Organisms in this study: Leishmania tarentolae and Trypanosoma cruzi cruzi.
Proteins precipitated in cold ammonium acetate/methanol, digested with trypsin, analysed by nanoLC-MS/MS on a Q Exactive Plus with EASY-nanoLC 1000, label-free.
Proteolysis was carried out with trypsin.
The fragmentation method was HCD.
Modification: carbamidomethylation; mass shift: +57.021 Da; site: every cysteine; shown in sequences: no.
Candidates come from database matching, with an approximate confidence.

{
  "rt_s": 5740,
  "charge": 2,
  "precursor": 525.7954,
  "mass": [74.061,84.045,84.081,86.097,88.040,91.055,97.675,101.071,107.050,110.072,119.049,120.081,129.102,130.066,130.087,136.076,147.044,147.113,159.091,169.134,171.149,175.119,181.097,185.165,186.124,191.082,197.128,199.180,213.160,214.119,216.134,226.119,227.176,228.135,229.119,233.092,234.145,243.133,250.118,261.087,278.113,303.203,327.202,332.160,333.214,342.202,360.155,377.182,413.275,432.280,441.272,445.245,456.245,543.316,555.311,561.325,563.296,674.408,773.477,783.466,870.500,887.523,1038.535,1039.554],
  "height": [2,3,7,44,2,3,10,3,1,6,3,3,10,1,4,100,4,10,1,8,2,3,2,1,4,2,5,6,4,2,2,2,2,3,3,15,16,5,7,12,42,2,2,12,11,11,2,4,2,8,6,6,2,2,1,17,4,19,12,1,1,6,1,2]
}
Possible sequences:
#1 YNVLEVVSK (0.99)
Modifications: none
Chemical formula: C48H79N11O15
Calculated mass: 1049.5757 Da
Mass error: +0.5 ppm
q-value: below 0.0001
Precursor neutral mass: 1049.576 Da
Residues whose order the peaks leave open: none
Fragment ions:
84.05 → immonium E-H2O
84.08 → immonium K-NH3
86.10 → immonium L/I
129.10 → y1-H2O
130.09 → y1-NH3
136.08 → immonium Y
147.11 → y1
185.17 → internal-VL-CO
186.12 → internal-NV-CO
213.16 → internal-VL
214.12 → internal-NV
216.13 → y2-H2O
229.12 → internal-EV
234.15 → y2
243.13 → internal-LE
250.12 → a2
261.09 → b2-NH3
278.11 → b2
327.20 → internal-NVL
333.21 → y3
342.20 → internal-VLE
360.16 → b3-NH3
377.18 → b3
432.28 → y4
441.27 → internal-VLEV
456.25 → internal-NVLE
543.32 → y5-H2O
561.33 → y5
674.41 → y6
773.48 → y7
870.50 → y8-NH3
887.52 → y8